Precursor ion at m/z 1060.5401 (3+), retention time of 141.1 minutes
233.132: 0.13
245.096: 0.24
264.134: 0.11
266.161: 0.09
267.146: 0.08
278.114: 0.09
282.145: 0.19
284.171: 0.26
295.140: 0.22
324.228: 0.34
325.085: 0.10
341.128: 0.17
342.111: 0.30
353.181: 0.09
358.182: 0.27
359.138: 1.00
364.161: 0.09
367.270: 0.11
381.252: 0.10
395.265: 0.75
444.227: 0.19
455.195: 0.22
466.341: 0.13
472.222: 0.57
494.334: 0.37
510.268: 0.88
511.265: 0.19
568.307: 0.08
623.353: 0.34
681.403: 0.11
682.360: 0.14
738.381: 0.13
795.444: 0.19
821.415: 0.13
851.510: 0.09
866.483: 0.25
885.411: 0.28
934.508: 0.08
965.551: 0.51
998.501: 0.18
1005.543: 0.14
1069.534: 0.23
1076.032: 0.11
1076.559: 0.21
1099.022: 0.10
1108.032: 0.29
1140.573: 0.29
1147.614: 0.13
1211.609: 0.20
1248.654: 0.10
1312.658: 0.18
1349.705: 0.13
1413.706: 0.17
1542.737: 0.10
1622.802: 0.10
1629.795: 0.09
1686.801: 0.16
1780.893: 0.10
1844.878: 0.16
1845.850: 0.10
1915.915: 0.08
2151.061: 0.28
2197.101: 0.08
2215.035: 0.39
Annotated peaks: 284.171 -> y2 +HK | 510.268 -> y4 +PE | 623.353 -> y5 +L | 738.381 -> y6 +D | 885.411 -> y7 +M[Oxidation] | 998.501 -> y8 +I | 1069.534 -> y9 +A | 1140.573 -> y10 +A | 1211.609 -> y11 +A | 1312.658 -> y12 +T | 1413.706 -> y13 +T | 1542.737 -> y14 +E | 1629.795 -> y15 +S | 1686.801 -> y16 +G | 1844.878 -> y18 +GT | 1915.915 -> y19 +A | 1108.032 -> y22²⁺ +PTT | 359.138 -> b3 +NPM[Oxidation] | 472.222 -> b4 +L | 682.360 -> b6 +PL | 795.444 -> b7 +I | 866.483 -> b8 +A | 965.551 -> b9 +V | 266.161 -> y2-H2O | 267.146 -> y2-NH3 | 821.415 -> y7-CH4SO | 1005.543 -> y9-CH4SO | 1147.614 -> y11-CH4SO | 1248.654 -> y12-CH4SO | 1349.705 -> y13-CH4SO | 1622.802 -> y16-CH4SO | 2151.061 -> y22-CH4SO | 1076.032 -> y22-CH4SO²⁺ | 1099.022 -> y22-H2O²⁺ | 295.140 -> b3-CH4SO | 341.128 -> b3-H2O | 342.111 -> b3-NH3 | 455.195 -> b4-NH3 | 444.227 -> a4 | 245.096 -> internal PM[Oxidation] | 324.228 -> internal LPL | 358.182 -> internal PM[Oxidation]L | 364.161 -> internal PEH | 381.252 -> internal IAVP | 395.265 -> internal PLIA | 494.334 -> internal PLIAV | 681.403 -> internal PM[Oxidation]LPLI
Matches: {"NPM[Oxidation]LPLIAVPTTAGTGSETTAAAIM[Oxidation]DLPEHK": "firm"}
Monoisotopic mass: 3178.5890 Da
Precursor mass error: +3.0 ppm
From protein: Hydroxyacid-oxoacid transhydrogenase, mitochondrial (hphd-1, Q9U2M4)
Position in protein: 173-203
Measured neutral mass: 3178.598 Da
Order not fixed by the main ion series: N1-M3, P5-L6, P10-T12, G14-T15, P28-E29, H30-K31

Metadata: Organisms in this study: Caenorhabditis elegans and Homo sapiens. Proteins were subjected to digestion with trypsin. MS instrument: Q Exactive HF | fragmentation: HCD.